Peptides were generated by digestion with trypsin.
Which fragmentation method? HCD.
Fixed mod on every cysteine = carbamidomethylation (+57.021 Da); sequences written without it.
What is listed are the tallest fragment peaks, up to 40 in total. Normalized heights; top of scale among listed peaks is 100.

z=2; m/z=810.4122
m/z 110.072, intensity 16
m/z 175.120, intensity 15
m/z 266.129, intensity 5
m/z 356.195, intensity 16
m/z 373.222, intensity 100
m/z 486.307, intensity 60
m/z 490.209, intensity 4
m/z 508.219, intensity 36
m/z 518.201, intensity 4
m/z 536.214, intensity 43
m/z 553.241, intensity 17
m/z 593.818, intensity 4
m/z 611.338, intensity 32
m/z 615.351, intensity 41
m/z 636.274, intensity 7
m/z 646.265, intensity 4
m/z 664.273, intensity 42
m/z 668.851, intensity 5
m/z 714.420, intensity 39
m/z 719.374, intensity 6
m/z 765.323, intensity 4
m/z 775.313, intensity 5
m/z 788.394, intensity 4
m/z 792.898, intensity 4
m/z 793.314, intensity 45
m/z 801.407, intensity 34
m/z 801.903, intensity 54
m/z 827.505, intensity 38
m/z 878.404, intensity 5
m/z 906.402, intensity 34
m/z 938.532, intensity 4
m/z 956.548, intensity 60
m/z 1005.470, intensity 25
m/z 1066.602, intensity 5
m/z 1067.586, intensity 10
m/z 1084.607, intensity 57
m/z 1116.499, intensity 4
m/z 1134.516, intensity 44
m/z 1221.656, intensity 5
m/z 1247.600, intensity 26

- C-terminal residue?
  Arginine, symbol R.

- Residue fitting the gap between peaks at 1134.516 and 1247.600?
  That is a gap of 113.084, so it matches leucine or isoleucine (L/I) (residue mass 113.084).

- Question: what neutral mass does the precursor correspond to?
  Neutral mass: 1618.810 Da; formula: (m/z − 1.00728) × 2.

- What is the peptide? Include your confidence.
  (pyro)-QATDHQELVEIPTR [very strong]

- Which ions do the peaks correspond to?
  175.120 is y(1), 373.222 is y(3), 486.307 is y(4), 615.351 is y(5), 714.420 is y(6), 827.505 is y(7), 956.548 is y(8), 1084.607 is y(9), 611.338 is y(10)^2+, 668.851 is y(11)^2+, 719.374 is y(12)^2+, 536.214 is b(5), 664.273 is b(6), 793.314 is b(7), 906.402 is b(8), 1005.470 is b(9), 1134.516 is b(10), 1247.600 is b(11), 356.195 is y(3)-NH3, 938.532 is y(8)-H2O, 1066.602 is y(9)-H2O, 1067.586 is y(9)-NH3, 518.201 is b(5)-H2O, 646.265 is b(6)-H2O, 775.313 is b(7)-H2O, 1116.499 is b(10)-H2O, 508.219 is a(5), 636.274 is a(6), 765.323 is a(7), 878.404 is a(8), 801.407 is parent-H2O^2+, 801.903 is parent-NH3^2+, 266.129 is internal-HQ, 110.072 is imm. H

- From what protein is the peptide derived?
  Mitotic interactor and substrate of PLK1 (MISP, Q8IVT2), residues 315 to 328.